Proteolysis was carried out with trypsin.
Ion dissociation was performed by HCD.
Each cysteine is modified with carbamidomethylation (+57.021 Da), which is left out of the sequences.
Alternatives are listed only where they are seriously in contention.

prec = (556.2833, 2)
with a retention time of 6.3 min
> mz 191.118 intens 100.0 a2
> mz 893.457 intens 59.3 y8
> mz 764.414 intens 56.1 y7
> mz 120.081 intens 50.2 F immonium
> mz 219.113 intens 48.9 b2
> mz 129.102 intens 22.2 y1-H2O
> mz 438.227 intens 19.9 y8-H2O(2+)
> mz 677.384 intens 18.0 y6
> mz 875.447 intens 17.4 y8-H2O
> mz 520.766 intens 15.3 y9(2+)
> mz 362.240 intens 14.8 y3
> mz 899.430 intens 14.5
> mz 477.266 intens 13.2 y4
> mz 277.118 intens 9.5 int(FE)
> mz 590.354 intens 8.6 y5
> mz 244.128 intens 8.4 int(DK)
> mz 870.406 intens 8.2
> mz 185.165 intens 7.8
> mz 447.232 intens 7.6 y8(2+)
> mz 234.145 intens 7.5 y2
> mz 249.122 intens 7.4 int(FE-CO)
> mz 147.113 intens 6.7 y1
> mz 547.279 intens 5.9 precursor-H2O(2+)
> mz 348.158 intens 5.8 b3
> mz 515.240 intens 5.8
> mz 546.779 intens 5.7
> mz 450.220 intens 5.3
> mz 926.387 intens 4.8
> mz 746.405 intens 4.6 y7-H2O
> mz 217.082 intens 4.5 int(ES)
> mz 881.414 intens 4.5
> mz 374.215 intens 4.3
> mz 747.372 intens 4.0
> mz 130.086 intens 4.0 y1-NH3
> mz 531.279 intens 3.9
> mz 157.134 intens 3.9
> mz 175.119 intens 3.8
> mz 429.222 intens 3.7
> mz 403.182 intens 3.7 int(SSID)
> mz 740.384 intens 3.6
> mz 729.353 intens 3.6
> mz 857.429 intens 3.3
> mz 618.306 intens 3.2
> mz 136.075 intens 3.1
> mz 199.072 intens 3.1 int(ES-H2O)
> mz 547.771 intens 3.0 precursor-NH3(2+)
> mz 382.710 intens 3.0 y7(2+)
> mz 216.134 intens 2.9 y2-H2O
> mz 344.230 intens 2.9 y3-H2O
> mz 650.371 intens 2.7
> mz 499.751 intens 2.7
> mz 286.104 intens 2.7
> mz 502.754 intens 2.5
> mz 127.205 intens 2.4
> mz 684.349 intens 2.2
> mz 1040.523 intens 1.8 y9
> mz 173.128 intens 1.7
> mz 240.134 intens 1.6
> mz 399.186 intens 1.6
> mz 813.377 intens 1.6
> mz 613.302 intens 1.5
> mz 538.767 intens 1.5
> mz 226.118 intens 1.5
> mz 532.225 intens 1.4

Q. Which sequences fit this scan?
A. AFESSIDKSK, 0.99

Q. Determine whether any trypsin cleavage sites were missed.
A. It contains 1, located after K8.

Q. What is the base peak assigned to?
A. Ion: a2. m/z: 191.118. Corresponds to the first 2 residues (AF), charge 1+, minus CO.